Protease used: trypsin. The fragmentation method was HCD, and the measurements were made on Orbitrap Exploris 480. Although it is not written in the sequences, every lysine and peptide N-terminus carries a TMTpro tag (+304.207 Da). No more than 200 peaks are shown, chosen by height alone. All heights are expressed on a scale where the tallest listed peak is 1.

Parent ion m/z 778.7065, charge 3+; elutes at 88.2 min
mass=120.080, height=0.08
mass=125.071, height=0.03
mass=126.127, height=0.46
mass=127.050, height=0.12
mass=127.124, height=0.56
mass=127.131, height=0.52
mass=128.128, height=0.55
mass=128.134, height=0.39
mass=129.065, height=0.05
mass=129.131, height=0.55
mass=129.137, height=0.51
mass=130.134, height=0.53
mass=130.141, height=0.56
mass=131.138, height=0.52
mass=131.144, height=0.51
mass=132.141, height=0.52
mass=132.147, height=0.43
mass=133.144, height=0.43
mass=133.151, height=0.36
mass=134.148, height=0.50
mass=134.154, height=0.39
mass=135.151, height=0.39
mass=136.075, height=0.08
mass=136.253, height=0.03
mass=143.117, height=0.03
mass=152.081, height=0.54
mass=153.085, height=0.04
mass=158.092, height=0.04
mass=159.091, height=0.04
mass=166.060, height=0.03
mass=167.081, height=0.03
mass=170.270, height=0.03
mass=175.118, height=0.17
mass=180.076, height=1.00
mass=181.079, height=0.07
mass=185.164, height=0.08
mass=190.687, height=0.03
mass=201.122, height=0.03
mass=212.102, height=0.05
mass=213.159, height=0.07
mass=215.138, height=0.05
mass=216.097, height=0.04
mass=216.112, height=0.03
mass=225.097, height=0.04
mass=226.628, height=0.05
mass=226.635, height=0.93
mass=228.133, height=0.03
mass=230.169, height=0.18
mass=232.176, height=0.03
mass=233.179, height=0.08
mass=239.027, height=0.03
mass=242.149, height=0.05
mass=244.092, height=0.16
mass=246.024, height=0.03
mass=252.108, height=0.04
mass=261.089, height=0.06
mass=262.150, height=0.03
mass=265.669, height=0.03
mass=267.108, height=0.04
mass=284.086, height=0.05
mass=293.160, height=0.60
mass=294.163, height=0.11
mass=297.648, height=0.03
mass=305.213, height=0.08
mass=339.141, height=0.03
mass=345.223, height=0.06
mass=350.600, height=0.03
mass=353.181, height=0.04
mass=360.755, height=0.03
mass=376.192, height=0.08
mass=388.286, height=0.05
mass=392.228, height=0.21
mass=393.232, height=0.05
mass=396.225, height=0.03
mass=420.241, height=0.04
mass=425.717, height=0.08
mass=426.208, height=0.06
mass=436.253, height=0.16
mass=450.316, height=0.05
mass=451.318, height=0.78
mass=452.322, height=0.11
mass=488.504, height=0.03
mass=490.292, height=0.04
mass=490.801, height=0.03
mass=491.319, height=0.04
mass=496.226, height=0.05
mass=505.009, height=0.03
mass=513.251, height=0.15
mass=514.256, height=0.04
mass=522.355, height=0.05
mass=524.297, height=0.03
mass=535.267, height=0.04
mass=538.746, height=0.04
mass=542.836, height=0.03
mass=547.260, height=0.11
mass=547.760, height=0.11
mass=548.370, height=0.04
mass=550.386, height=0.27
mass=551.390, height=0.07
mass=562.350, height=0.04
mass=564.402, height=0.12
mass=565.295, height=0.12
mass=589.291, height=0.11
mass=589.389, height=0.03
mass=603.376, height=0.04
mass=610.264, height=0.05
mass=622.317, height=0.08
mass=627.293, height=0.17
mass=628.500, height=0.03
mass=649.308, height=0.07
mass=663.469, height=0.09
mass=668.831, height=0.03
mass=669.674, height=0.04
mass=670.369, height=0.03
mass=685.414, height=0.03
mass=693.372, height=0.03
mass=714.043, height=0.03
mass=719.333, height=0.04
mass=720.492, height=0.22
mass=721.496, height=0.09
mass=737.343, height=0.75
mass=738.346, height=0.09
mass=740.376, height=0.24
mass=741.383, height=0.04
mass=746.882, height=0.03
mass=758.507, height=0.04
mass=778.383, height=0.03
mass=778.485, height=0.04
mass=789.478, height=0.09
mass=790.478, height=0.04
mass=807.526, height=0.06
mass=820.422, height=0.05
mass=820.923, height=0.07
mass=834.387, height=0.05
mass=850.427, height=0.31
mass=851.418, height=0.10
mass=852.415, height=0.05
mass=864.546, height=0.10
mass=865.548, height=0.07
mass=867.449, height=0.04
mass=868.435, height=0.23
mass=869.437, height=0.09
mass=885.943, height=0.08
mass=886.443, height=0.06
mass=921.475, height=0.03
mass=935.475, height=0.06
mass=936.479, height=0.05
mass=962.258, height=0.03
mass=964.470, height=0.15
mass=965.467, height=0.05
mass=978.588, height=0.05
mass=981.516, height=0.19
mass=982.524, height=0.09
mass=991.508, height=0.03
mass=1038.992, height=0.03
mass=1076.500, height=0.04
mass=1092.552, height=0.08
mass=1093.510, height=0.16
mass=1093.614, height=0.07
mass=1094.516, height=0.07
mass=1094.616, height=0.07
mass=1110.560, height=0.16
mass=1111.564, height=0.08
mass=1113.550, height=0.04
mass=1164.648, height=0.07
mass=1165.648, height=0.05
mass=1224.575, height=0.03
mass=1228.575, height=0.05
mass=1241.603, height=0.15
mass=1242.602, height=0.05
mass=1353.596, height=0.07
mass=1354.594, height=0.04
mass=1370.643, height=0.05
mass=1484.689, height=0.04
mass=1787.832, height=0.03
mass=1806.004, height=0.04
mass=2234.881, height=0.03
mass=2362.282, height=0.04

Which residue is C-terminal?
R, that is, arginine.

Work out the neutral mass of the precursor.
2333.098 Da, i.e. (m/z − 1.00728) × 3.

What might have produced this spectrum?
MEGDLNEMEIQLNHSNR
Estimated confidence: almost certain

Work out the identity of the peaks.
175.118 = y1; 376.192 = y3; 513.251 = y4; 627.293 = y5; 740.376 = y6; 868.435 = y7; 981.516 = y8; 1110.560 = y9; 1241.603 = y10; 1370.643 = y11; 1484.689 = y12; 436.253 = b1; 565.295 = b2; 622.317 = b3; 737.343 = b4; 850.427 = b5; 964.470 = b6; 1093.510 = b7; 1353.596 = b9; 158.092 = y1-NH3; 496.226 = y4-NH3; 610.264 = y5-NH3; 425.717 = y7-H2O++; 426.208 = y7-NH3++; 1092.552 = y9-H2O; 719.333 = b4-H2O; 936.479 = a6; 339.141 = internal NHS; 305.213 = whole tag; 126.127 = reporter; 127.124 = reporter; 127.131 = reporter; 128.128 = reporter; 128.134 = reporter; 129.131 = reporter; 129.137 = reporter; 130.134 = reporter; 130.141 = reporter; 131.138 = reporter; 131.144 = reporter; 132.141 = reporter; 132.147 = reporter; 133.144 = reporter; 133.151 = reporter; 134.148 = reporter; 134.154 = reporter; 135.151 = reporter; 514.256 = y4 13C; 738.346 = b4 13C; 741.383 = y6 13C; 869.437 = y7 13C; 965.467 = b6 13C; 982.524 = y8 13C; 1094.516 = b7 13C; 1111.564 = y9 13C; 1242.602 = y10 13C; 1354.594 = b9 13C

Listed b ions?
b1, b2, b3, b4, b5, b6, b7 and b9.

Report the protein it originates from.
Myosin-2 (Myh2, G3UW82), residues 1625 to 1641; the same sequence is also encoded elsewhere (other genes: 1).

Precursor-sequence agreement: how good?
Error in ppm: -3.8 (calculated m/z 778.7094).